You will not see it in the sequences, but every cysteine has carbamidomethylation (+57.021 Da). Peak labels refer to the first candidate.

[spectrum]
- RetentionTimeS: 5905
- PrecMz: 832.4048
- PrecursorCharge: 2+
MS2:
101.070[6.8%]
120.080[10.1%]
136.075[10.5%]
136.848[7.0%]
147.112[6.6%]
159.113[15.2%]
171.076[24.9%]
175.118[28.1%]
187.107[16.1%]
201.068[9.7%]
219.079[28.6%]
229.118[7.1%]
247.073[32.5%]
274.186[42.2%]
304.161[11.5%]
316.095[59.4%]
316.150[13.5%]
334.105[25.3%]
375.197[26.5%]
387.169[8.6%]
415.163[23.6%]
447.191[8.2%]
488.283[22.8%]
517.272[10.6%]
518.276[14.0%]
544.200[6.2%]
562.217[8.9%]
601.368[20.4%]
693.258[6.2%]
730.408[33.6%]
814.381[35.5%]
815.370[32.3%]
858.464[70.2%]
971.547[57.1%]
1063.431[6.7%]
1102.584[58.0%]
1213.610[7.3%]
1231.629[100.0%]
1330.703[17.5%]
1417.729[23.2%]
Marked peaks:
y1	175.118
y2	304.161
y3	375.197
y4	488.283
y5	601.368
y6	730.408
y7	858.464
y8	971.547
y9	1102.584
y10	1231.629
y11	1330.703
y12	1417.729
b2	247.073
b3	334.105
b5	562.217
b6	693.258
b9	1063.431
y10-H2O	1213.610
b3-H2O	316.095
b4-H2O	415.163
b5-H2O	544.200
a2	219.079
int SV-CO	159.113
int SV	187.107
int VE	229.118
int SVE	316.150
int MSVE	447.191
imm Q	101.070
Peptide call: N(deam)MSVEMLQELLAER
Estimated probability: 0.99
Formula: C69H118N18O25S2; Calculated monoisotopic mass: 1662.7957 Da; Explained intensity: 78%; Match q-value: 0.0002; Taxon: Marchantia polymorpha; Precursor neutral mass: 1662.795 Da; Stretches of unproven order: N1-M2

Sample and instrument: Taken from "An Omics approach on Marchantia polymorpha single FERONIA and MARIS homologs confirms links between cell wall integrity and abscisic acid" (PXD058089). The sample comes from Marchantia polymorpha. Recorded for this sample: run type: fraction series; material: thallus with rhizoids; pooled conditions: Tak-1, Tak-2, Mpfer-1, Mpmri-1; extract: strong cation exchange fractionation; fraction: SCX fraction 5. Proteolysis was carried out with trypsin. Instrument used: Q Exactive Plus. Fragmentation used: HCD.